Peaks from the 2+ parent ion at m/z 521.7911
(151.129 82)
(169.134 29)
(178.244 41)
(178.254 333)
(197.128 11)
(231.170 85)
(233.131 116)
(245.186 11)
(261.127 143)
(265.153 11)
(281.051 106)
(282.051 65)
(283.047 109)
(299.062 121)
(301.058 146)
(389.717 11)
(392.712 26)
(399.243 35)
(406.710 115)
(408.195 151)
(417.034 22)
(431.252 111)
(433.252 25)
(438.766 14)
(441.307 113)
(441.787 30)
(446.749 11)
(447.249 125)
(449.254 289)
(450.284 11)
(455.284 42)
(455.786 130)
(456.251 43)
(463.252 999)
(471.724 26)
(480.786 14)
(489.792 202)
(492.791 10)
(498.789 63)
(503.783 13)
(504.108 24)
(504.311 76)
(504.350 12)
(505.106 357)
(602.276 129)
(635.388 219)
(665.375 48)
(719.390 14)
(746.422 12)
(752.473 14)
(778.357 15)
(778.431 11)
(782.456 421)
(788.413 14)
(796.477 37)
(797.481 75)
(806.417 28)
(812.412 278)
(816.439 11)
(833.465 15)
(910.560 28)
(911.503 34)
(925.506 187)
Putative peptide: M(+15.99)LFGHPLLV
Match confidence: 0.99
Next best: none
Monoisotopic mass: 1041.5681 Da
Error: -0.5 ppm
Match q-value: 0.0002
Measured neutral mass: 1041.568 Da
Peaks accounted for: 197.13 (b2-CH4SO), 231.17 (y2), 233.13 (a2), 261.13 (b2), 406.71 (b7²⁺), 408.20 (b3), 441.31 (y4), 463.25 (b8²⁺), 489.79 (precursor-CH4SO²⁺), 602.28 (b5), 635.39 (y6), 782.46 (y7), 812.41 (b7)

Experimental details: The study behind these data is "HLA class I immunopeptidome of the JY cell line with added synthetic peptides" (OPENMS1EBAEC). Sample species: Homo sapiens. The experiment did not involve protease digestion of the sample. The data were collected using CID fragmentation.